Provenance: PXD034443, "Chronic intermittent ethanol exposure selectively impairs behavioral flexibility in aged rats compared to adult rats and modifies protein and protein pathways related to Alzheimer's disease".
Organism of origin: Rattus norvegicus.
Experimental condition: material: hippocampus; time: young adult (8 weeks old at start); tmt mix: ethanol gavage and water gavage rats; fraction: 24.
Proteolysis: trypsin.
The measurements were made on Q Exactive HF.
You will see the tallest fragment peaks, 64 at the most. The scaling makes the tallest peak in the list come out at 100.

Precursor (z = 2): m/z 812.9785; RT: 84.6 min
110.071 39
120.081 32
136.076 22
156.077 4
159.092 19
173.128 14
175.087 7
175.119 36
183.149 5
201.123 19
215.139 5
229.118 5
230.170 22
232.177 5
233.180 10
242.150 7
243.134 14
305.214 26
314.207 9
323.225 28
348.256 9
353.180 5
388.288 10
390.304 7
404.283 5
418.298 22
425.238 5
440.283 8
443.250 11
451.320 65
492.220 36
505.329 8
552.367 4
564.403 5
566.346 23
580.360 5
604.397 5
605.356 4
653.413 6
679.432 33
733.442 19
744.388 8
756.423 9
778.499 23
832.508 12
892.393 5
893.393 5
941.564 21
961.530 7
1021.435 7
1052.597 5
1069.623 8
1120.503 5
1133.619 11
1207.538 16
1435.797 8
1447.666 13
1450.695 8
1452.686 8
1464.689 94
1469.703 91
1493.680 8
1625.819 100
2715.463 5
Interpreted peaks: 451.320 -> y1, 566.346 -> y2, 679.432 -> y3, 778.499 -> y4, 941.564 -> y5, 1069.623 -> y6, 201.123 -> b2, 314.207 -> b3, 443.250 -> b4, 1052.597 -> y6-NH3, 425.238 -> b4-H2O, 173.128 -> a2, 136.076 -> imm. Y, 305.214 -> tag ion
Proposed peptide: TVLELQYVLDK[TMTpro]
Posterior probability: 99%
Molecular formula: C69[13C]7H126N14[15N]2O22
Precursor mass error: +1.0 ppm
Bonds covered: 9 of 10
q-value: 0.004
Neutral mass: 1623.942 Da